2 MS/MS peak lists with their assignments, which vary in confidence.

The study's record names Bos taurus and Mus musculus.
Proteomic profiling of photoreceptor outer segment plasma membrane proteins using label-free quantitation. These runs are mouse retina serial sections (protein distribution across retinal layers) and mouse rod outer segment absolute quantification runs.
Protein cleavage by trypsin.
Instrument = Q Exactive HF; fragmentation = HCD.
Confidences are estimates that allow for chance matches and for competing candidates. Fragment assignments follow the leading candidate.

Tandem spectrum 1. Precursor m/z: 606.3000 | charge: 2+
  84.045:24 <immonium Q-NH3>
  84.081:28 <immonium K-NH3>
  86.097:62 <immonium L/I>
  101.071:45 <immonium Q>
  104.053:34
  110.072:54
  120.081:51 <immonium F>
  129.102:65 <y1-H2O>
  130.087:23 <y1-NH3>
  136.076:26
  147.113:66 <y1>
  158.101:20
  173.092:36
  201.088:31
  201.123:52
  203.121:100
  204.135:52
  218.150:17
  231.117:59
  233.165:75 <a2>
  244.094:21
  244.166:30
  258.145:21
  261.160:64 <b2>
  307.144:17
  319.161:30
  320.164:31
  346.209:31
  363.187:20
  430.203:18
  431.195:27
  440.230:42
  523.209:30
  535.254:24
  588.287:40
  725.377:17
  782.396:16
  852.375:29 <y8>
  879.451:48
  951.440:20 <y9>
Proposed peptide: LFVNQDSSSSK [0.90]
Matched intensity: 37%; Bonds covered: 3 of 10

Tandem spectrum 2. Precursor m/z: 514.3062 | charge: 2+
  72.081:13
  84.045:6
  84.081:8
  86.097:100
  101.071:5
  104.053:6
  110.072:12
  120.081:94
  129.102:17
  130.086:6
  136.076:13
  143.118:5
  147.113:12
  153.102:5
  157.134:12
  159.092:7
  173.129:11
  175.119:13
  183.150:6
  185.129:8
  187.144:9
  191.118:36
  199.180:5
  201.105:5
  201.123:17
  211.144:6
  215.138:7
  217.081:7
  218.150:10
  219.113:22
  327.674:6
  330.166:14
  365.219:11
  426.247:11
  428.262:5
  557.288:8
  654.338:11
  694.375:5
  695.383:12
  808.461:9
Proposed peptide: unidentified